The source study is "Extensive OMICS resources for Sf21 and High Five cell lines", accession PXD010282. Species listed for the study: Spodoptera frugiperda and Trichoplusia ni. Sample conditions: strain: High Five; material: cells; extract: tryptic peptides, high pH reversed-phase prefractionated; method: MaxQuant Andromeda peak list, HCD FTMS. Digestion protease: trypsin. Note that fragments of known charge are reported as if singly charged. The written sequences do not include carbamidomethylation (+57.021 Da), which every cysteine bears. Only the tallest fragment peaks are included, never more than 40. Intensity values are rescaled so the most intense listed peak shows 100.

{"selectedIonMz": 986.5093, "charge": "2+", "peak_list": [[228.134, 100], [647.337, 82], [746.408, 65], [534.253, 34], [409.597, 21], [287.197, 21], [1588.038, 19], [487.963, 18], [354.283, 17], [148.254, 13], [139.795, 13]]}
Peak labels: 228.134 [b2], 647.337 [y6], 746.408 [y7], 534.253 [y5]
Interpretation: VQLSTNNQNNIVLNDTGK - weak
Neutral mass: 1971.004 Da